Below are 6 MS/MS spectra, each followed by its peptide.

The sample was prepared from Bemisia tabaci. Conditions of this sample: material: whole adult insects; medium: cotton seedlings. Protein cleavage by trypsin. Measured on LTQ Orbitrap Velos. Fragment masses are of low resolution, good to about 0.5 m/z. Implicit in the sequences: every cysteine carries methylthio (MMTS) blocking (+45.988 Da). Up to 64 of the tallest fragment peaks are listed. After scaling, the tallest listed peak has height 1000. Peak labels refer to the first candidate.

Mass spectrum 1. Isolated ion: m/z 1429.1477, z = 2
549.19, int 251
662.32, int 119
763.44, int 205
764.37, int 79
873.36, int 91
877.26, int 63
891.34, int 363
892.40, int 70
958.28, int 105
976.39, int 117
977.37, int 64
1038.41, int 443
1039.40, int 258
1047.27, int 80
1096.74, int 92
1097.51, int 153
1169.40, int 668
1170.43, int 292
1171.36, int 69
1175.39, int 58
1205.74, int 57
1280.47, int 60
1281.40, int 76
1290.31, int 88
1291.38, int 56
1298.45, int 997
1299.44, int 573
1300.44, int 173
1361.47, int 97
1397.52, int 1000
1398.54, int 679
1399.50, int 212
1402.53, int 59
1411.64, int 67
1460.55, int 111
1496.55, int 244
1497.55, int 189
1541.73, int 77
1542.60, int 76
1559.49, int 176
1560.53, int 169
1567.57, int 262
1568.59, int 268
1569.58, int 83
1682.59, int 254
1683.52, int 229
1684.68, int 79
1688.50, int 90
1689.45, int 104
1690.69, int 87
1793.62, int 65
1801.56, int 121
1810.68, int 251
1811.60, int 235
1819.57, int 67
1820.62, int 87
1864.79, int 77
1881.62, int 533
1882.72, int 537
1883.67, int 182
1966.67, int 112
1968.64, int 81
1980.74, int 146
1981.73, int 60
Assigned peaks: 549.19: y5, 662.32: y6, 873.36: y8-H2O, 877.26: b8, 891.34: y8, 892.40: y8 iso1, 958.28: b9-H2O, 976.39: b9, 977.37: b9 iso1, 1038.41: y9, 1039.40: y9 iso1, 1047.27: b10, 1169.40: y10, 1170.43: y10 iso1, 1175.39: b11, 1280.47: y11-H2O, 1281.40: y11-NH3, 1290.31: b12, 1291.38: b12 iso1, 1298.45: y11, 1299.44: y11 iso1, 1361.47: b13, 1397.52: y12, 1398.54: y12 iso1, 1460.55: b14, 1496.55: y13, 1497.55: y13 iso1, 1559.49: b15, 1560.53: b15 iso1, 1567.57: y14, 1568.59: y14 iso1, 1682.59: y15, 1683.52: y15 iso1, 1688.50: b16, 1689.45: b16 iso1, 1793.62: y16-NH3, 1801.56: b17-H2O, 1810.68: y16, 1811.60: y16 iso1, 1819.57: b17, 1820.62: b17 iso1, 1864.79: y17-NH3, 1881.62: y17, 1882.72: y17 iso1, 1966.67: b18, 1980.74: y18, 1981.73: y18 iso1
Proposed sequence: TSMEESPDVAQDAVVEMFQTLSASER 99%
Elemental formula: C118H189N31O47S2
Bond coverage: 13 of 25
Observed mass: 2856.281 Da

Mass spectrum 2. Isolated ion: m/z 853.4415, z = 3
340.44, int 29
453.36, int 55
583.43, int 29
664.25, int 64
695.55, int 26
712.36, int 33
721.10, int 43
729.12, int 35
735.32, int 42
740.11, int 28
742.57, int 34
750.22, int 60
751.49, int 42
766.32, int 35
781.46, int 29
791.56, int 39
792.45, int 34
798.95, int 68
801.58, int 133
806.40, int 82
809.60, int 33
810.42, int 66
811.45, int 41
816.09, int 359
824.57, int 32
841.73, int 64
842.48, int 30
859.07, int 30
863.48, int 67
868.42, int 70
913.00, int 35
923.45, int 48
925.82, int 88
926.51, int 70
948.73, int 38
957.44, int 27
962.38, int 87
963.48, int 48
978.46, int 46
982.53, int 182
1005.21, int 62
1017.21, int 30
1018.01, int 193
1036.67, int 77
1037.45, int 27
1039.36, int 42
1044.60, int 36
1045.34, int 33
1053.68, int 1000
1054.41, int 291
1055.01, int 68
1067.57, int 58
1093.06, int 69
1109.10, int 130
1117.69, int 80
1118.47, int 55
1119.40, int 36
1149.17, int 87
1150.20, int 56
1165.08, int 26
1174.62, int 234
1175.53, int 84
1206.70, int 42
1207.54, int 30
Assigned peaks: 453.36: b4, 721.10: b12 2+, 750.22: y6, 798.95: b14 2+, 801.58: y14 2+, 816.09: y21 3+, 842.48: b7, 859.07: y15 2+, 863.48: y7, 923.45: y16 2+, 957.44: b8, 962.38: y8, 963.48: y8 iso1, 1005.21: y17 2+, 1036.67: b18 2+, 1053.68: y18 2+, 1093.06: b19 2+, 1117.69: y19 2+, 1174.62: y20 2+, 1206.70: b21 2+
Proposed sequence: LPNQPYEDVLRDGVVLCNLINK 99%
Elemental formula: C112H184N30O34S2
Bond coverage: 15 of 21
From protein: Calponin-homology (CH) domain-containing protein (BEMITA_LOCUS2284, A0A9P0A3S2)
Location: 22-43
Observed mass: 2557.303 Da

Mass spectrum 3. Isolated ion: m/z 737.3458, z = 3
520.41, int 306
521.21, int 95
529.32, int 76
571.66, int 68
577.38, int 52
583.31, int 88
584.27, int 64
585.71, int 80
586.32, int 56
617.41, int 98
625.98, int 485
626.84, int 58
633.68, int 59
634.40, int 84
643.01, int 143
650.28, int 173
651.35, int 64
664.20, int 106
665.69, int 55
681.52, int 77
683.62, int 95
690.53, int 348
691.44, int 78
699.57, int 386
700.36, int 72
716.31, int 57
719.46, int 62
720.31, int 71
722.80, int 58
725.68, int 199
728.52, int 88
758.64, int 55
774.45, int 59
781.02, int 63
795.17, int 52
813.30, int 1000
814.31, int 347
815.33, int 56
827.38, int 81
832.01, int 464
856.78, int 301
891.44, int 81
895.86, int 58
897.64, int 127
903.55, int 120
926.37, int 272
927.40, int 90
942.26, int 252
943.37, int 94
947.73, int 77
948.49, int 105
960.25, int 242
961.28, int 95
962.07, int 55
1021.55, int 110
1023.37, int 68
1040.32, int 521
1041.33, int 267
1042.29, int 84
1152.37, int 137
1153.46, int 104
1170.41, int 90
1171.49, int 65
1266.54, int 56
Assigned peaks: 529.32: b9 2+, 583.31: b5-H2O, 585.71: b10 2+, 625.98: y10 2+, 643.01: b11 2+, 650.28: y5, 651.35: y5 iso1, 683.62: y11 2+, 690.53: b12-H2O 2+, 699.57: b12 2+, 716.31: b6, 781.02: b13 2+, 813.30: y6, 814.31: y6 iso1, 827.38: b7-H2O, 895.86: b15 2+, 903.55: y15 2+, 926.37: y7, 927.40: y7 iso1, 942.26: b8-H2O, 960.25: b8, 961.28: b8 iso1, 1040.32: y8, 1041.33: y8 iso1, 1170.41: b10, 1171.49: b10 iso1, 1266.54: b11-H2O
Proposed sequence: EFKPVDEDPINIYDDSWK 99%
Elemental formula: C101H144N22O34
Bond coverage: 10 of 17
From protein: Large ribosomal subunit protein uL4 C-terminal domain-containing protein (BEMITA_LOCUS12542, A0A9P0C6V3)
Location: 368-385
Observed mass: 2209.016 Da

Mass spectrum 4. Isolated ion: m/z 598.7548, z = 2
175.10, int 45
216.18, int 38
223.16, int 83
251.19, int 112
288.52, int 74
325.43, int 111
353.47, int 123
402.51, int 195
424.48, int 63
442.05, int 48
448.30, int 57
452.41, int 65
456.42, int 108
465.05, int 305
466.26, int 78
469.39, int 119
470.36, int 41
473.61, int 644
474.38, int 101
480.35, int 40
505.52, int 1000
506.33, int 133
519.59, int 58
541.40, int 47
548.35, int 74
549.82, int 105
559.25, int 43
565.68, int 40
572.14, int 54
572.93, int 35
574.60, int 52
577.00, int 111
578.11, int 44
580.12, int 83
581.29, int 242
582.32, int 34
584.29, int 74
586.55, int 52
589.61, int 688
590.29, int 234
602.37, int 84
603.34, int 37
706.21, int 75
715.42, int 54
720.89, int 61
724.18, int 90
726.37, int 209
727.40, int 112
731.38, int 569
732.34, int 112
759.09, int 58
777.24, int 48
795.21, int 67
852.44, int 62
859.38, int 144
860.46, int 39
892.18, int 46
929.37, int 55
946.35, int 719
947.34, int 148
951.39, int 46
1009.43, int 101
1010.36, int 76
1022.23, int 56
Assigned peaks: 175.10: y1, 223.16: a2, 251.19: b2, 448.30: b4-H2O, 473.61: y8 2+ or y4, 548.35: y9 2+, 584.29: y5-H2O, 589.61: p-H2O 2+, 602.37: y5, 603.34: y5 iso1, 706.21: b6-H2O, 724.18: b6, 731.38: y6, 732.34: y6 iso1, 777.24: b7-H2O, 795.21: b7, 859.38: y7, 860.46: y7 iso1, 892.18: b8-NH3, 929.37: y8-NH3, 946.35: y8, 947.34: y8 iso1, 1022.23: b9
Proposed sequence: TCSQEEANLR 99%
Elemental formula: C45H77N15O19S2
Bond coverage: 8 of 9
From protein: MSP domain-containing protein (BEMITA_LOCUS4501, A0A9P0CCB3)
Location: 166-175
Observed mass: 1195.495 Da

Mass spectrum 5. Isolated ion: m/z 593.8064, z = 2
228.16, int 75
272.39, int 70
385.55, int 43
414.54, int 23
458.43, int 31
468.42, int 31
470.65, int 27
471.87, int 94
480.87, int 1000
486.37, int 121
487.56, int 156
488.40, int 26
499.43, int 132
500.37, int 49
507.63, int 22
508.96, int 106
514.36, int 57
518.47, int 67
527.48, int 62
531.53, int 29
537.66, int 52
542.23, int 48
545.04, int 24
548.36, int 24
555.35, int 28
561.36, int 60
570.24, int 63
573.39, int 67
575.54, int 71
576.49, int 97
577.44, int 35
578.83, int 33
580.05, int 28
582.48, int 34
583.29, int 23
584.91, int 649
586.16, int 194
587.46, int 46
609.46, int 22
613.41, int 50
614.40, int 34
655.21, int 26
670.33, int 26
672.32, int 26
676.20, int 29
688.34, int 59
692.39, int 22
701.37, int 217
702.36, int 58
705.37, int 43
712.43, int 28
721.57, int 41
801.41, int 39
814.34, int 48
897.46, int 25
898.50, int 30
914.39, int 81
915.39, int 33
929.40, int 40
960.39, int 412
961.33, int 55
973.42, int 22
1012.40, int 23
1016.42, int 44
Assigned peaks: 486.37: b5, 499.43: y4, 500.37: y4 iso1, 508.96: y9 2+, 584.91: p-H2O 2+, 670.33: b7-H2O, 688.34: b7, 701.37: y6, 702.36: y6 iso1, 898.50: b9, 929.40: y8, 1012.40: b10, 1016.42: y9
Proposed sequence: GLSDLDSPLNR 99%
Elemental formula: C49H83N15O19
Bond coverage: 6 of 10
Observed mass: 1185.598 Da

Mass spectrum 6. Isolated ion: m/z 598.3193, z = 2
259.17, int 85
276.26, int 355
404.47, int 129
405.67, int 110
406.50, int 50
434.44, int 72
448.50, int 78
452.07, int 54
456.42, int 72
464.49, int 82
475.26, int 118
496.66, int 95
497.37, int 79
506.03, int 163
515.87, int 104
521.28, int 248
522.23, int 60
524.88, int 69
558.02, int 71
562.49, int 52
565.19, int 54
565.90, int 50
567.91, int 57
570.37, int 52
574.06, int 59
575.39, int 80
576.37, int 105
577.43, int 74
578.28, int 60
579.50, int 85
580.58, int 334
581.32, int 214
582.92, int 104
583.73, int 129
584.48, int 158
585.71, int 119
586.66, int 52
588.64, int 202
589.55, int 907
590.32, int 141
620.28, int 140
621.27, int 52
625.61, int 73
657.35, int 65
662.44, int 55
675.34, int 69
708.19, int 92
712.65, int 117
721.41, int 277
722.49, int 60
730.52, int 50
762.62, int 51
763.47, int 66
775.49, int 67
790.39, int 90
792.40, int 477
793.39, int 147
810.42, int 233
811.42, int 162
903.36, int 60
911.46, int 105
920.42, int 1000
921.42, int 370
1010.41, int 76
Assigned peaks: 259.17: b2-NH3, 276.26: b2, 434.44: y4, 475.26: b4, 521.28: y5, 522.23: y5 iso1, 524.88: y10 2+, 576.37: b5, 589.55: p-H2O 2+, 620.28: y6, 621.27: y6 iso1, 657.35: b6-H2O, 675.34: b6, 721.41: y7, 722.49: y7 iso1, 775.49: y8-NH3, 792.40: y8, 793.39: y8 iso1, 920.42: y9, 921.42: y9 iso1
Proposed sequence: FQQATVSSSLK 99%
Elemental formula: C52H86N14O18
Bond coverage: 7 of 10
From protein: Smoothelin domain-containing protein (BEMITA_LOCUS13035, A0A9P0CE04)
Location: 218-228
Observed mass: 1194.624 Da